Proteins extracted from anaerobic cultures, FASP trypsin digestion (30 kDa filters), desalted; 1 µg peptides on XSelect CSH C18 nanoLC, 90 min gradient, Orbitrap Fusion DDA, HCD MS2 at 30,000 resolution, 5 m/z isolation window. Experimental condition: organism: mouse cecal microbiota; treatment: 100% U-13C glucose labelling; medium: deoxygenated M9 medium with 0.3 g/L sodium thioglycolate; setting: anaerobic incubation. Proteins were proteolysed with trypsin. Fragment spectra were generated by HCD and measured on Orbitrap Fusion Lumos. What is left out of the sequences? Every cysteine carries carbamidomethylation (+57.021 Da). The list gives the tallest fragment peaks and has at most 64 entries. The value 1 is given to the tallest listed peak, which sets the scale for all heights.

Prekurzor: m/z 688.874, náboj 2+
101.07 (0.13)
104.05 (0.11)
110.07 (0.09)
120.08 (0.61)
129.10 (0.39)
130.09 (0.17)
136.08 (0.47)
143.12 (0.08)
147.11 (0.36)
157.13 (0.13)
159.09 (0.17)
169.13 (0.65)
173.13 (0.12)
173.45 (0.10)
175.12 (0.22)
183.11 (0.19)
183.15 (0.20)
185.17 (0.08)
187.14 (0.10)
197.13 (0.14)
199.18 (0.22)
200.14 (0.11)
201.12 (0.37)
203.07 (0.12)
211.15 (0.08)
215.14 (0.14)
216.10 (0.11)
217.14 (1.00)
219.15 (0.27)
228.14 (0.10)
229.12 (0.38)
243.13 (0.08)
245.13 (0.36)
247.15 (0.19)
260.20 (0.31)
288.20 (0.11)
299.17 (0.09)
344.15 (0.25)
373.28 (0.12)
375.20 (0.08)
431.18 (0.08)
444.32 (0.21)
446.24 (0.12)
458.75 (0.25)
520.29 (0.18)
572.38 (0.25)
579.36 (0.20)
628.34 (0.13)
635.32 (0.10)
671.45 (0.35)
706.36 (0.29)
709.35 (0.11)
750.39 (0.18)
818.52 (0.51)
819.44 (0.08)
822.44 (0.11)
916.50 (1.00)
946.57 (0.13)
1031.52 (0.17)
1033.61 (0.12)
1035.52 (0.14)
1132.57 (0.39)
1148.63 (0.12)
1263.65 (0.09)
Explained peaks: 147.11 y1, 260.20 y2, 373.28 y3, 444.32 y4, 572.38 y5, 671.45 y6, 818.52 y7, 946.57 y8, 1033.61 y9, 1148.63 y10, 229.12 b2, 344.15 b3, 431.18 b4, 129.10 y1-H2O, 130.09 y1-NH3, 201.12 a2, 299.17 VQA internal, 375.20 QFV internal, 446.24 FVQA internal, 101.07 immonium Q, 120.08 immonium F
Call: LDDSQFVQAILK
Conf.: 99%
Calculated monoisotopic mass: 1375.7347 Da; Bond coverage: 10 of 11; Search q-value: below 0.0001; Neutral mass: 1375.733 Da
Another precursor seems to contribute: IMTDPIADMLTR/2 at m/z 688.85, with 175.12 y1, 245.13 b2, 520.29 y4, 635.32 y5, 706.36 y6, 819.44 y7, 916.50 y8, 1031.52 y9, 1132.57 y10